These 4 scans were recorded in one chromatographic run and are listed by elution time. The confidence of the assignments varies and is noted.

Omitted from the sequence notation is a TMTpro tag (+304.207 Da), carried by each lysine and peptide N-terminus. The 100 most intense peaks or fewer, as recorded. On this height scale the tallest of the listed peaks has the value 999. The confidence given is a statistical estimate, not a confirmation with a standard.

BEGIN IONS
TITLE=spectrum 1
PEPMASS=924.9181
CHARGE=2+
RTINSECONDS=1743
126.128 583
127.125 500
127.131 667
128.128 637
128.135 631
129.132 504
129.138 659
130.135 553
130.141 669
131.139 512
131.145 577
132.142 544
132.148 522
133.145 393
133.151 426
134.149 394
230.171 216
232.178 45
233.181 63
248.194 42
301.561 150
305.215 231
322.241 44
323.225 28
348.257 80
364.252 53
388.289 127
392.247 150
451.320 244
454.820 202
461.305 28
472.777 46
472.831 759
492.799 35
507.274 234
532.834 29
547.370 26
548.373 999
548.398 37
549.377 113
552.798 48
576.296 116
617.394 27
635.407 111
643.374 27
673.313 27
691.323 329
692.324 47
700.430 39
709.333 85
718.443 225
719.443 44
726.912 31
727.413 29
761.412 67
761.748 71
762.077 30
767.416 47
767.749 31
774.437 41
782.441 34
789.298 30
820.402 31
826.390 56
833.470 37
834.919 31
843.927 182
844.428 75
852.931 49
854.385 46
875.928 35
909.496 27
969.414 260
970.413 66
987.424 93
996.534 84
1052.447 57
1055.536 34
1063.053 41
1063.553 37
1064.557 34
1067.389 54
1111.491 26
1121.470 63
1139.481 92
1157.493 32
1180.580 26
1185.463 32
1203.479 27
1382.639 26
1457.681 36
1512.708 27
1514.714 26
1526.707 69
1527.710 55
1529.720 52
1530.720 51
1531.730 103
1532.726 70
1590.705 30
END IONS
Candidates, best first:
  SDS(+79.97)DYDM(+15.99)SPK (99%)
Precursor error: +3.8 ppm | Organism: Mus musculus | Residues the ladder does not order: S3-D4, Y5-D6
Fragment annotation: y1 = 451.320; y2 = 548.373; y3 = 635.407; y4 = 782.441; b1 = 392.247; b2 = 507.274; b4 = 789.298; b6 = 1067.389; y3-H2O = 617.394; y4-CH4SO = 718.443; y5-CH4SO = 833.470; y6-CH4SO = 996.534; b3-H3PO4 = 576.296; b4-H3PO4 = 691.323; b5-H3PO4 = 854.385; b6-H3PO4 = 969.414; b8-H3PO4 = 1203.479; a1 = 364.252; prec-H3PO4++ = 875.928; cleaved tag = 305.215; tag reporter = 126.128; tag reporter = 127.125; tag reporter = 127.131; tag reporter = 128.128; tag reporter = 128.135; tag reporter = 129.132; tag reporter = 129.138; tag reporter = 130.135; tag reporter = 130.141; tag reporter = 131.139; tag reporter = 131.145; tag reporter = 132.142; tag reporter = 132.148; tag reporter = 133.145; tag reporter = 133.151; tag reporter = 134.149; y2 iso1 = 549.377; b4-H3PO4 iso1 = 692.324; y4-CH4SO iso1 = 719.443; b6-H3PO4 iso1 = 970.413

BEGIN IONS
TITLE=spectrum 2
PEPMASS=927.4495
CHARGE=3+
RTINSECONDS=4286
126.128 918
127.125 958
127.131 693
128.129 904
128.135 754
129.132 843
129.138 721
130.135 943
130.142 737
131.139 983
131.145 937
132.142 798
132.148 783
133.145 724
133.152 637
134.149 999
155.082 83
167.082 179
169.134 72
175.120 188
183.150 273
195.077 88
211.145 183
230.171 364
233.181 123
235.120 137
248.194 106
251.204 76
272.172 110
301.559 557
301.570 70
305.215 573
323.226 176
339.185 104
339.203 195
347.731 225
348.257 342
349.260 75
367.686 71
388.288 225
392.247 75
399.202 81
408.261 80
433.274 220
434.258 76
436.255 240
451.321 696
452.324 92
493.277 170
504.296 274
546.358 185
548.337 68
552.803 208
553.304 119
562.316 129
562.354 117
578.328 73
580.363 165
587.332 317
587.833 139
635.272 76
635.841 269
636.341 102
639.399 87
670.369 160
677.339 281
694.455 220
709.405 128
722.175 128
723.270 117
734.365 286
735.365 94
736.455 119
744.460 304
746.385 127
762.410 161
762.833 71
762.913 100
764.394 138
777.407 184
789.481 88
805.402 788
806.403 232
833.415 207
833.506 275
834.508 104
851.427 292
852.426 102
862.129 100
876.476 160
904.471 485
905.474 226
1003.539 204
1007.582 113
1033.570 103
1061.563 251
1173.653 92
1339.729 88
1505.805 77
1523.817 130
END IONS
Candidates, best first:
  MGPSSSPIPSPS(+79.97)PS(+79.97)PTDSKR (65%)
  MGPSSSPIPS(+79.97)PSPS(+79.97)PTDSKR (20%)
These differ only in where the modification sits.
Organism: Mus musculus
Fragment annotation for the leading candidate: y1 = 175.120; y3 = 694.455; y3++ = 347.731; y6 = 1007.582; y6++ = 504.296; b1 = 436.255; b2 = 493.277; b5 = 764.394; b6 = 851.427; b8 = 1061.563; y8-H3PO4 = 1173.653; y8-H3PO4++ = 587.332; b5-H2O = 746.385; b6-H2O = 833.415; a1 = 408.261; a8 = 1033.570; cleaved tag = 305.215; tag reporter = 126.128; tag reporter = 127.125; tag reporter = 127.131; tag reporter = 128.129; tag reporter = 128.135; tag reporter = 129.132; tag reporter = 129.138; tag reporter = 130.135; tag reporter = 130.142; tag reporter = 131.139; tag reporter = 131.145; tag reporter = 132.142; tag reporter = 132.148; tag reporter = 133.145; tag reporter = 133.152; tag reporter = 134.149; y8-H3PO4++ iso1 = 587.833; b6 iso1 = 852.426

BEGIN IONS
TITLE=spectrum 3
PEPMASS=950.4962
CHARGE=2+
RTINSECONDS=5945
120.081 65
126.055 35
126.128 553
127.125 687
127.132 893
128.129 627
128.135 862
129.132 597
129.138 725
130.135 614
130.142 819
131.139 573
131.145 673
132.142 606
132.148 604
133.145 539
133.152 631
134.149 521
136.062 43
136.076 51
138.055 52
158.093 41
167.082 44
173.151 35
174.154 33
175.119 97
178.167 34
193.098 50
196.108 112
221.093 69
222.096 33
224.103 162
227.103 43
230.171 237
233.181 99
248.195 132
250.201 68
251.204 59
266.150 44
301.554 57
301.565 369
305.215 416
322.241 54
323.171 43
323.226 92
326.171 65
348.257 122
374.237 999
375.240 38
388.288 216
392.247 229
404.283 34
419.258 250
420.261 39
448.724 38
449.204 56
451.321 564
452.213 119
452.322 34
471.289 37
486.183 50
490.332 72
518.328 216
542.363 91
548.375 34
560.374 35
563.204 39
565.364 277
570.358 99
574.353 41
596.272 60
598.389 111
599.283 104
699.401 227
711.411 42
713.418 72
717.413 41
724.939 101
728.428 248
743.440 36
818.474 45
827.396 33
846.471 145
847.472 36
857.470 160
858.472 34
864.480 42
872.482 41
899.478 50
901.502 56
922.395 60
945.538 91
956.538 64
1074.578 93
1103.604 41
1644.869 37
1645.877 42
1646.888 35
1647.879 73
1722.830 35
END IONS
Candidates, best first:
  S(+79.97)PVEFVEYNK (99%)
Precursor error: +5.4 ppm | Residues the ladder does not order: S1-E4
Fragment annotation: y1 = 451.321; y2 = 565.364; y3 = 728.428; y4 = 857.470; y5 = 956.538; y6 = 1103.604; b2-H3PO4 = 471.289; b3-H3PO4 = 570.358; b4-H3PO4 = 699.401; b5-H3PO4 = 846.471; b6-H3PO4 = 945.538; b7-H3PO4 = 1074.578; prec-H3PO4++ = 901.502; internal PVE = 326.171; Imm-F = 120.081; Imm-Y = 136.076; cleaved tag = 305.215; tag reporter = 126.128; tag reporter = 127.125; tag reporter = 127.132; tag reporter = 128.129; tag reporter = 128.135; tag reporter = 129.132; tag reporter = 129.138; tag reporter = 130.135; tag reporter = 130.142; tag reporter = 131.139; tag reporter = 131.145; tag reporter = 132.142; tag reporter = 132.148; tag reporter = 133.145; tag reporter = 133.152; tag reporter = 134.149; y1 iso1 = 452.322; b5-H3PO4 iso1 = 847.472; y4 iso1 = 858.472

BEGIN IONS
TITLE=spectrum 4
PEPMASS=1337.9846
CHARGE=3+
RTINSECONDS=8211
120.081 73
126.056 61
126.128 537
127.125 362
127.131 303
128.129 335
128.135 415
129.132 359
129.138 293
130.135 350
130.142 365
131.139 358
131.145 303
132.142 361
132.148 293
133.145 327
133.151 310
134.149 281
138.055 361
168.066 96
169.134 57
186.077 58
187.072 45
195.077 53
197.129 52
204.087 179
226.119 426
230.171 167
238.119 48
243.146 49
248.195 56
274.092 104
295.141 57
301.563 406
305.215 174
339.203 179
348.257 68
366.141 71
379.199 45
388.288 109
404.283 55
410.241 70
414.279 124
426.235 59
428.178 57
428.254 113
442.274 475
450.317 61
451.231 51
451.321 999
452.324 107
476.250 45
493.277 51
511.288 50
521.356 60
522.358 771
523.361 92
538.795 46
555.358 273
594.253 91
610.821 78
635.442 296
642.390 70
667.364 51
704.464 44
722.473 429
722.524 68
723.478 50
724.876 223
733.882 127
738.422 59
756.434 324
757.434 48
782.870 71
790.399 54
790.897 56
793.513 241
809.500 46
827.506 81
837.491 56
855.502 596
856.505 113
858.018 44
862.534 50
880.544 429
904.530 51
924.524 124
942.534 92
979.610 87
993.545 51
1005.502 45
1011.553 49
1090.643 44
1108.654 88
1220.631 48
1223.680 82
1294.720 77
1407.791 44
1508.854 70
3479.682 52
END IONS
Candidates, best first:
  HLSNVSS(+79.97)TGS(+79.97)IDMVDSPQLATLADEVSASLAK (35%)
  HLSNVSST(+79.97)GS(+79.97)IDMVDSPQLATLADEVSASLAK (20%)
  HLSNVSS(+79.97)T(+79.97)GSIDMVDSPQLATLADEVSASLAK (20%)
  HLSNVSS(+79.97)TGSIDMVDS(+79.97)PQLATLADEVSASLAK (5%)
  anything else (20%)
These differ only in where the modification sits.
Fragment annotation for the leading candidate: y1 = 451.321; y2 = 522.358; y3 = 635.442; y4 = 722.473; y5 = 793.513; y6 = 880.544; y7 = 979.610; y8 = 1108.654; y9 = 1223.680; y10 = 1294.720; y12 = 1508.854; b1 = 442.274; b2 = 555.358; b3 = 642.390; b4 = 756.434; b5 = 855.502; b5++ = 428.254; b6 = 942.534; y4-H2O = 704.464; y6-H2O = 862.534; y8-H2O = 1090.643; b4-H2O = 738.422; b5-H2O = 837.491; b6-H2O = 924.524; b7-H3PO4 = 1011.553; b12-H3PO4++ = 782.870; a1 = 414.279; a5 = 827.506; internal AD = 187.072; internal PQ = 226.119; internal PQL = 339.203; internal PQLA = 410.241; internal SPQL = 426.235; internal DSPQ = 428.178; internal PQLAT = 511.288; cleaved tag = 305.215; tag reporter = 126.128; tag reporter = 127.125; tag reporter = 127.131; tag reporter = 128.129; tag reporter = 128.135; tag reporter = 129.132; tag reporter = 129.138; tag reporter = 130.135; tag reporter = 130.142; tag reporter = 131.139; tag reporter = 131.145; tag reporter = 132.142; tag reporter = 132.148; tag reporter = 133.145; tag reporter = 133.151; tag reporter = 134.149; y1 iso1 = 452.324; y2 iso1 = 523.361; y4 iso1 = 723.478; b4 iso1 = 757.434; b5 iso1 = 856.505

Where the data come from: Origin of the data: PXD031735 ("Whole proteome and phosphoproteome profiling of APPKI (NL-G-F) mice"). Biological source: Mus musculus. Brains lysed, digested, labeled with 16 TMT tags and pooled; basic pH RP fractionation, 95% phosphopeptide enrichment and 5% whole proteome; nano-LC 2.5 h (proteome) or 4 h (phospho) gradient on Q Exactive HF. Sample details: material: brain. Proteolysis was carried out with trypsin. Precursors were fragmented using HCD; instrument: Q Exactive HF.